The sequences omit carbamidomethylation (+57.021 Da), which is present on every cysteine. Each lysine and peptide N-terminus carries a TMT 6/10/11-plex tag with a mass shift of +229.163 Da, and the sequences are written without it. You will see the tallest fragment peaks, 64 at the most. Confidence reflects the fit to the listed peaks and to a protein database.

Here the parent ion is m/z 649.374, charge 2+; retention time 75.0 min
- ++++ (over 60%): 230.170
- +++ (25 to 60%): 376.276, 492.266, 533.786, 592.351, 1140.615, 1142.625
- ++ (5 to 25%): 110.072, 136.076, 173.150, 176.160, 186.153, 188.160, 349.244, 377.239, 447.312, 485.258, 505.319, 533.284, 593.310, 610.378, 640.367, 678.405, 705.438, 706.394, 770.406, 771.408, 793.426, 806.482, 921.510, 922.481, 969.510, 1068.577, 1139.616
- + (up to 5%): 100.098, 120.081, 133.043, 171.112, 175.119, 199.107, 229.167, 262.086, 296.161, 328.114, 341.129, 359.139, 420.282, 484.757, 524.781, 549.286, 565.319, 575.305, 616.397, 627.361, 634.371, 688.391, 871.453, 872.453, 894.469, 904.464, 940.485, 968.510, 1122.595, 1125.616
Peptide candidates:
  FDTISEK (confidence 0.99)
Mods: only the fixed ones; Calculated mass: 1296.7331 Da; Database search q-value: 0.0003; Neutral mass: 1296.733 Da; Stretches of unproven order: none
Ion assignments: immonium F at 120.081 | intact tag at 230.170 | a1 at 349.244 | y1 at 376.276 | b1 at 377.239 | b2 at 492.266 | y2 at 505.319 | a3 at 565.319 | b3-18 at 575.305 | y3 at 592.351 | b3 at 593.310 | p-18(2+) at 640.367 | a4 at 678.405 | b4-18 at 688.391 | y4 at 705.438 | b4 at 706.394 | b5 at 793.426 | y5 at 806.482 | b6-18 at 904.464 | y6 at 921.510 | b6 at 922.481

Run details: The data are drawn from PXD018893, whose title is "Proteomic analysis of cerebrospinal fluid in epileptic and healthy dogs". The analysed material came from Canis lupus familiaris. Conditions of this sample: material: cerebrospinal fluid. Cleaved with trypsin. Acquisition instrument: Q Exactive Plus.